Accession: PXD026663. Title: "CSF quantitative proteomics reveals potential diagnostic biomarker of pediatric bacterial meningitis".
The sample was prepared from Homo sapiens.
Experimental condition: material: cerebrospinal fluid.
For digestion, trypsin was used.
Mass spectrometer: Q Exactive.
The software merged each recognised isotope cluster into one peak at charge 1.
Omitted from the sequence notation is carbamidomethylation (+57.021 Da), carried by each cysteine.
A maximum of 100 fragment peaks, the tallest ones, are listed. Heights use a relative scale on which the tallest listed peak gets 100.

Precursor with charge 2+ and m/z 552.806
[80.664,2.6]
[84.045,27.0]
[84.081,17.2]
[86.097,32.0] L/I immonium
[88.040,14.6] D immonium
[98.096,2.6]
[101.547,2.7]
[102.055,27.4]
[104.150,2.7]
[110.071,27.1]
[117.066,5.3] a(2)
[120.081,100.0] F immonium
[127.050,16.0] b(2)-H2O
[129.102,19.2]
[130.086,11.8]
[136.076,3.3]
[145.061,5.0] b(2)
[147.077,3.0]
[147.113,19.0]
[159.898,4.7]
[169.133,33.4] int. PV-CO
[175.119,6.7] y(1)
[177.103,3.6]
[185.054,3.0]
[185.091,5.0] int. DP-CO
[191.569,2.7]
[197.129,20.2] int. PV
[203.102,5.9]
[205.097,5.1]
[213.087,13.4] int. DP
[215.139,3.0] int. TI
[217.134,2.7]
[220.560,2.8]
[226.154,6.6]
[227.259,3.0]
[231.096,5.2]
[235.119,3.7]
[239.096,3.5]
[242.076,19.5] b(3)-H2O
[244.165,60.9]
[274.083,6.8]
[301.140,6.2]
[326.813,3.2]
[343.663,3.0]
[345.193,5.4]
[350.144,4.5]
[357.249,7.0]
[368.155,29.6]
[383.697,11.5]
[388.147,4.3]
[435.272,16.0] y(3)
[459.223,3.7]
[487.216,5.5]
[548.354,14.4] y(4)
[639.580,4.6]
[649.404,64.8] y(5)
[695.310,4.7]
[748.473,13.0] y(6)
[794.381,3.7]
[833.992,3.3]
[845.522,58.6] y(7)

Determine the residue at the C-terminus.
It is arginine (R).

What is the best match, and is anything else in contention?
GSDPVTIFLR
Confidence: 99%

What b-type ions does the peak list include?
b2.

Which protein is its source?
V-set and immunoglobulin domain-containing protein 4 (VSIG4, Q9Y279), residues 61 to 70.

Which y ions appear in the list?
y1, y3, y4, y5, y6 and y7.

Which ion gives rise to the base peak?
Peak at m/z 120.081, assigned F immonium: the immonium ion of phenylalanine.